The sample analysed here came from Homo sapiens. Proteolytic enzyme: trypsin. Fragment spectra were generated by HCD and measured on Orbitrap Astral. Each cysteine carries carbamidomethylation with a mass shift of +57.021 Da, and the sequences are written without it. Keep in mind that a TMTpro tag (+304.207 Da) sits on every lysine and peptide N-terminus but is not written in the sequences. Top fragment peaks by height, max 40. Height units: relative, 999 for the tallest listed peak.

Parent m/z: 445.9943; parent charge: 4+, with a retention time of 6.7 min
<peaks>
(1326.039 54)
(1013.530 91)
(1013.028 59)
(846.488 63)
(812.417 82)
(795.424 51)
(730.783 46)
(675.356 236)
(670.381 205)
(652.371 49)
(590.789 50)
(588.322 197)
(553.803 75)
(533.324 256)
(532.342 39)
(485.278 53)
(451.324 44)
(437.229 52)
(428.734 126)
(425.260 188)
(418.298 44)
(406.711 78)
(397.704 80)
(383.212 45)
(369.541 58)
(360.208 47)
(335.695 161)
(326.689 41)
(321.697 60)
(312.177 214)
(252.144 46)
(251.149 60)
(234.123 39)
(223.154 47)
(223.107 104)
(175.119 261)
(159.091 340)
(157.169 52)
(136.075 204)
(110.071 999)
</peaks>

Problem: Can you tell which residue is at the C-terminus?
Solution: Arginine [R].

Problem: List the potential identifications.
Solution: LDHWIHSYLHR
Certainty: very high
Other contenders: none in contention

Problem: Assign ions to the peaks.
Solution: immonium H 110.071; immonium Y 136.075; immonium W 159.091; y1 175.119; int(IH-CO) 223.154; int(IH) 251.149; y2 312.177; b3-H2O++ 326.689; b3++ 335.695; b6+++ 369.541; y6-H2O++ 397.704; y6++ 406.711; b1 418.298; y3 425.260; b4++ 428.734; int(HWI) 437.229; b5++ 485.278; b2 533.324; b6++ 553.803; y4 588.322; b3-H2O 652.371; b3 670.381; y5 675.356; y6 812.417

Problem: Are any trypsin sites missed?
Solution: No.

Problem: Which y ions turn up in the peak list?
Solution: y1, y2, y3, y4, y5 and y6.